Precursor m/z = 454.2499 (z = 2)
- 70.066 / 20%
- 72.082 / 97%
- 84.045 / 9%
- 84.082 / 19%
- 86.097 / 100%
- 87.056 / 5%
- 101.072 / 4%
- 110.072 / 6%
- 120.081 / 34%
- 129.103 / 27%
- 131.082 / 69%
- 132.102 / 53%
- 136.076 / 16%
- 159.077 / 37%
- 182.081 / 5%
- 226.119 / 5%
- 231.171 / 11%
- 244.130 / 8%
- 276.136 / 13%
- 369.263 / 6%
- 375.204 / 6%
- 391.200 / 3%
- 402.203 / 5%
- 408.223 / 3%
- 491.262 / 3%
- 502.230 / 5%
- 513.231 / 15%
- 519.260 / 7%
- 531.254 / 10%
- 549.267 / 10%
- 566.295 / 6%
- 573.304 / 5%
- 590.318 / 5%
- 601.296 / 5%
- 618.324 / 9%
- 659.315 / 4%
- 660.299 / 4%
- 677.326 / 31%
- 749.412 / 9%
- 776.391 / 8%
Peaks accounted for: 132.102 (y1 +L), 231.171 (y2 +V), 749.412 (y6), 159.077 (b2 +SA), 402.203 (b4 +DK), 549.267 (b5 +F), 677.326 (b6 +Q), 776.391 (b7 +V), 531.254 (b5-H2O), 659.315 (b6-H2O), 660.299 (b6-NH3), 131.082 (a2), 244.130 (DK internal), 276.136 (FQ internal), 375.204 (FQV internal), 391.200 (DKF internal), 519.260 (DKFQ internal), 72.082 (immonium V), 84.045 (immonium Q-NH3), 84.082 (immonium K-NH3), 86.097 (immonium L/I), 101.072 (immonium Q), 120.081 (immonium F)
Ranking:
1. SADKFQVL (99%)
Modified residues: none
Monoisotopic mass: 906.4811 Da
Intensity explained: 79%
Cleavages seen: 5 of 7
Source protein: COMM domain-containing protein 4 (COMMD4, Q9H0A8)
Protein positions: 177-184
Organism: Homo sapiens
Measured neutral mass: 906.485 Da

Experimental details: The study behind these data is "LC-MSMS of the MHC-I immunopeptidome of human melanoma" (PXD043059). Organism: Homo sapiens. Conditions of this sample: extract: MHC class I immunoprecipitated peptides. Proteolytic digestion was not part of the sample preparation. Instrument = orbitrap.